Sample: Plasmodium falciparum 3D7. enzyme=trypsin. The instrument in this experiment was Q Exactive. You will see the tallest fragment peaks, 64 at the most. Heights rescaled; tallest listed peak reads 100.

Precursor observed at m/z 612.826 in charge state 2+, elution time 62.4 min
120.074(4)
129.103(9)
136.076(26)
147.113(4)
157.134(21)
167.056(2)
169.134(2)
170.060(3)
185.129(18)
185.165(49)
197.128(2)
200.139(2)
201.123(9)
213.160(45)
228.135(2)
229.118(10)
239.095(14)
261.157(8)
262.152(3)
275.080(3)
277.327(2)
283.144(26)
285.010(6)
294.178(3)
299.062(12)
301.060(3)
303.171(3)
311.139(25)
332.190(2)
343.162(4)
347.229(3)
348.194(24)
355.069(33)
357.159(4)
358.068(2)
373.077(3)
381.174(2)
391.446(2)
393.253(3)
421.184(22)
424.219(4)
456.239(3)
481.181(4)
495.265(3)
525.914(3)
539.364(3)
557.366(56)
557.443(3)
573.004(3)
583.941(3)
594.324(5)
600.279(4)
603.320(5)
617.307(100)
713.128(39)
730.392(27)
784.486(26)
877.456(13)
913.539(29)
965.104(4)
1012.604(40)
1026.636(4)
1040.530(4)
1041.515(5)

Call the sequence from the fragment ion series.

The precursor at m/z 612.826 with charge 2+ has a neutral mass of 1223.637 Da.

Starting from water plus a proton (19.018), the y series reads from the C-terminus:
y1 147.113: +128.095 = K
y2 261.157: +114.044 = N
y3 421.184: +160.027 = C(+57.02)
y5 617.307: +196.123 = maybe P + V; order not shown
y6 730.392: +113.085 = L/I
y7 877.456: +147.064 = F
y8 1040.530: +163.074 = Y
Last y ion to whole peptide (MH+): 184.11 = maybe A + L/I; order not shown

b fragments, read from the N-terminus, starting with one proton (1.007):
b2 185.129: +184.122 = maybe A + L/I; order not shown
b3 348.194: +163.065 = Y
b4 495.265: +147.071 = F

Together the steps give [gap 184.122]YFL[gap 196.123]C[Carbamidomethyl]NK, with each open stretch written as its mass. L is written for L/I.

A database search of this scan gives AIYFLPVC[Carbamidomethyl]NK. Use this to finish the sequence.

184.122 Da is AI, whose residues add up to 184.121.
196.123 Da is PV, whose residues add up to 196.121.
Total: 1223.637 Da calculated, 1223.637 Da from the precursor.

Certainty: firm
Annotated peaks: 129.10 -> y_1-H2O; 136.08 -> Imm-Y; 147.11 -> y_1; 157.13 -> a_2; 185.13 -> b_2; 261.16 -> y_2; 348.19 -> b_3; 357.16 -> internal-PVC[Carbamidomethyl]; 421.18 -> y_3; 495.27 -> b_4; 600.28 -> y_5-NH3; 617.31 -> y_5; 730.39 -> y_6; 877.46 -> y_7; 1040.53 -> y_8